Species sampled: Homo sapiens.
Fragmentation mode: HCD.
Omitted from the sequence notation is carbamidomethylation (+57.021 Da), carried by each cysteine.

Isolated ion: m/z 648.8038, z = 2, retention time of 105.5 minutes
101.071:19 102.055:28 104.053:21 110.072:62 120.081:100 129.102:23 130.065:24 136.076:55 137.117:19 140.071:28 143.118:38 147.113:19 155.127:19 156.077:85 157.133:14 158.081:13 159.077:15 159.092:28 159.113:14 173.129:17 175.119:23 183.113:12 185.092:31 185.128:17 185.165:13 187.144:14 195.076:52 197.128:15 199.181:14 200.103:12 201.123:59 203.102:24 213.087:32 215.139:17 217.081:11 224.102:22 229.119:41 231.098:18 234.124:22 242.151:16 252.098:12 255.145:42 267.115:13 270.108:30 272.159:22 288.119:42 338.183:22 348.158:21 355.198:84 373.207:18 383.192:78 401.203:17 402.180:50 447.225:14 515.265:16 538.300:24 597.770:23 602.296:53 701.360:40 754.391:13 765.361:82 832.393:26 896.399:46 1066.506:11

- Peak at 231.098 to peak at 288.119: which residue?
  Observed 57.021, residue mass 57.021, matched to glycine (G).

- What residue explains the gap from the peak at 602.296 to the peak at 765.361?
  A residue mass of 163.063, that of tyrosine (Y), matches the observed gap of 163.065.

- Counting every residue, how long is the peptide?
  A total of 11 residues.

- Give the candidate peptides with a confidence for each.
  ETGLMYSIM(+15.99)VH, almost certain, 99%

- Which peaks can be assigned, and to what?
    156.077 y1
  255.145 y2
  402.180 y3
  515.265 y4
  602.296 y5
  765.361 y6
  896.399 y7
  1066.506 y9
  231.098 b2
  288.119 b3
  401.203 b4
  338.183 y3-CH4SO
  538.300 y5-CH4SO
  701.360 y6-CH4SO
  213.087 b2-H2O
  270.108 b3-H2O
  383.192 b4-H2O
  102.055 a1
  203.102 a2
  373.207 a4
  159.077 internal TG
  173.129 internal SI-CO
  183.113 internal SI-H2O
  201.123 internal SI
  272.159 internal TGL
  348.158 internal SIM(+15.99)
  447.225 internal SIM(+15.99)V
  104.053 imm M
  110.072 imm H
  136.076 imm Y

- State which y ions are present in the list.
  y1, y2, y3, y4, y5, y6, y7 and y9.

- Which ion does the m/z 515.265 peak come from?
  m/z 515.265 is due to y4, that is, the last 4 residues (IMVH), charge 1+.

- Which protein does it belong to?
  DNA-dependent protein kinase catalytic subunit (PRKDC, P78527), residues 3976 to 3986.

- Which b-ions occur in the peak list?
  b2, b3 and b4.